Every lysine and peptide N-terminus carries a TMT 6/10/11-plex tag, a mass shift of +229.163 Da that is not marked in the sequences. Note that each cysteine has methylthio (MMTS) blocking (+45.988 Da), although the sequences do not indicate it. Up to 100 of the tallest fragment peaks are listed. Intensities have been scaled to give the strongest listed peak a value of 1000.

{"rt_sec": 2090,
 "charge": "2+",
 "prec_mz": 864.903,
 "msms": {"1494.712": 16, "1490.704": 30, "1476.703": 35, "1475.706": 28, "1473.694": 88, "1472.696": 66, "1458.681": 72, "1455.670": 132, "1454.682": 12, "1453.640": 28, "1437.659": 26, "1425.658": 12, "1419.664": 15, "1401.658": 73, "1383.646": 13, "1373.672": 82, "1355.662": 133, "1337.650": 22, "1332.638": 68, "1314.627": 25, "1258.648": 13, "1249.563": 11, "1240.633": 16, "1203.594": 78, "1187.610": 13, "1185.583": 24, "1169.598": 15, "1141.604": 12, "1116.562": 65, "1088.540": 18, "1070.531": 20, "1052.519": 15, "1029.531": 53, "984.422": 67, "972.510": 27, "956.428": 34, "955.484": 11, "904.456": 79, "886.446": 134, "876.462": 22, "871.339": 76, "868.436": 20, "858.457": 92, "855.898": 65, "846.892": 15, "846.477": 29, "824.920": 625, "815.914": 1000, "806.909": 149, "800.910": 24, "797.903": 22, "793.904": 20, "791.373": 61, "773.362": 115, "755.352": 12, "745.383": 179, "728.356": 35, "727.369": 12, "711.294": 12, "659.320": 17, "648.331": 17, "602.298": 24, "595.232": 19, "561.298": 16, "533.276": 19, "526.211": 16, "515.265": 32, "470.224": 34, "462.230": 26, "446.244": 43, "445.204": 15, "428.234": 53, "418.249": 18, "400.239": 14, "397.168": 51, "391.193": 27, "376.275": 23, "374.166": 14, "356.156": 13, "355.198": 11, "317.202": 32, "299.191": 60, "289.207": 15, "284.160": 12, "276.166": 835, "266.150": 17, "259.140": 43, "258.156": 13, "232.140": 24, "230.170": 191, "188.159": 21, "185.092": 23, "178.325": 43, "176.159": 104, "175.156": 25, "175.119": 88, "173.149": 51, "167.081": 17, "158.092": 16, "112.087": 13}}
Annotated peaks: y1 +R at 175.119, y2 +T at 276.166, y3 +D at 391.193, y4 +A at 462.230, y5 +V at 561.298, y6 +S at 648.331, y7 +P at 745.383, y9 +NL at 972.510, y10 +G at 1029.531, y10++ at 515.265, y11 +S at 1116.562, y12 +S at 1203.594, y12++ at 602.298, y13 +E at 1332.638, b1 +S(ph) at 397.168, b2 +E at 526.211, b6 at 871.339, b7 +L at 984.422, b12 at 1453.640, y1-NH3 at 158.092, y2-H2O at 258.156, y2-NH3 at 259.140, y3-NH3 at 374.166, y4-NH3 at 445.204, y7-H2O at 727.369, y7-NH3 at 728.356, y9-NH3 at 955.484, y12-H2O at 1185.583, y13-H2O at 1314.627, b2-H3PO4 at 428.234, b3-H2O at 595.232, b5-H3PO4 at 659.320, b6-H3PO4 at 773.362, b7-H3PO4 at 886.446, b9-H3PO4 at 1070.531, b10-H3PO4 at 1169.598, b10-H2O at 1249.563, b11-H3PO4 at 1240.633, b12-H3PO4 at 1355.662, a7 at 956.428, prec-H3PO4++ at 815.914, prec-H2O++ at 855.898, int PS-H2O at 167.081, int PS at 185.092, int PSV-H2O at 266.150, int PSV at 284.160, int PSVA at 355.198, int PSVAD at 470.224, R-NH3 immonium at 112.087, whole tag at 230.170
Ranking: {"S(ph)ESSGNLPSVADTR": "98%"}
Mods: phosphorylation on S1; Chemical formula: C64[13C]4H115N19[15N]O30P; Monoisotopic mass: 1727.7930 Da; Cleavages seen: 13 of 13; Protein match: A-kinase anchor protein 1, mitochondrial (Akap1, O08715); Species: Mus musculus; Observed mass: 1727.791 Da

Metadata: The origin of the sample is Mus musculus. Sample conditions: strain: C57BL/6J; material: quadriceps muscle; extract: TiO2 phosphopeptide enrichment (acetyl-lysine flow-through); sex: female; mixed groups: young, aged, aged + Corylin, pooled reference. Proteins were cut into peptides with trypsin. The mass spectrometer used for acquisition was Orbitrap Fusion Lumos.